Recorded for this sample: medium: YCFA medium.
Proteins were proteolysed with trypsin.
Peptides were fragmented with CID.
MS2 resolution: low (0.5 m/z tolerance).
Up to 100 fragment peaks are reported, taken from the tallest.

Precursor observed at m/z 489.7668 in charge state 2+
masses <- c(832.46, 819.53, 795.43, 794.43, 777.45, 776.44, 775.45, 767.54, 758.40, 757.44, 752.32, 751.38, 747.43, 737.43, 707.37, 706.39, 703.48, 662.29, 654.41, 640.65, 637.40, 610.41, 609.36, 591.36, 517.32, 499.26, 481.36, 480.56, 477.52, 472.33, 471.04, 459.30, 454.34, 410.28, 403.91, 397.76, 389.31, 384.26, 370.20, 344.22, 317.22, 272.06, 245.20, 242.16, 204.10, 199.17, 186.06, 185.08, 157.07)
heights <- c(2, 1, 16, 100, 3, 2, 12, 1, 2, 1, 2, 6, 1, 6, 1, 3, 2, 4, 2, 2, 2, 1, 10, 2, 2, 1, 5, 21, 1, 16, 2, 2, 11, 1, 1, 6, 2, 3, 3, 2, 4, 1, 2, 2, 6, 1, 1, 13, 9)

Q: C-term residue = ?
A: Lysine, K.

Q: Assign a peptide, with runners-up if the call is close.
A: {"ALGQEYIGK": "99%"}

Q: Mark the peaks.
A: 204.10 y2 | 317.22 y3 | 609.36 y5 | 737.43 y6 | 794.43 y7 | 397.76 y7(2+) | 454.34 y8(2+) | 185.08 b2 | 242.16 b3 | 370.20 b4 | 662.29 b6 | 775.45 b7 | 832.46 b8 | 591.36 y5-H2O | 777.45 y7-NH3 | 758.40 b7-NH3 | 157.07 a2 | 480.56 precursor-H2O(2+) | 610.41 y5+i | 795.43 y7+i

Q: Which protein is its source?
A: TldD protein (SAMN02745229_00647, A0A1M5TXM7, Butyrivibrio fibrisolvens), residues 278 to 286.

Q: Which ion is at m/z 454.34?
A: The peak at m/z 454.34 is y8(2+): the last 8 residues (LGQEYIGK), charge 2+.